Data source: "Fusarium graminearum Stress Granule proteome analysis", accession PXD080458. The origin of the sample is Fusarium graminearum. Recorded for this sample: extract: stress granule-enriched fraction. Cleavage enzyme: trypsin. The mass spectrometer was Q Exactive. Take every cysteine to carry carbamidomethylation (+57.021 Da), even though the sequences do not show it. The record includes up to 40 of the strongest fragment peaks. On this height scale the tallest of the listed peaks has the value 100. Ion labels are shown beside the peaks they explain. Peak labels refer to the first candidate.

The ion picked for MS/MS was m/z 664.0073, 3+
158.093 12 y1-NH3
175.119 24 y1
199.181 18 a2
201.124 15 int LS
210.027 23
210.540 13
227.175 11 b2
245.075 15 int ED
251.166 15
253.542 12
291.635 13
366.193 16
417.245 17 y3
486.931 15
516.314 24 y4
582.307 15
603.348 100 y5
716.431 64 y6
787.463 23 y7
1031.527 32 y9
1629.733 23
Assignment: LLMETELEDEALSVLER
Match confidence: 99%
Molecular formula: C85H144N20O32S
Precursor mass error: +1.2 ppm
Explained intensity: 71%
Backbone bonds with an ion: 8 of 16
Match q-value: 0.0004
Protein: Uncharacterized protein (FUG_LOCUS257747, A0A2H3G442)
Residues: 244-260
Precursor neutral mass: 1989.000 Da
Residues the ladder does not order: M3-E8, D9-E10, L15-E16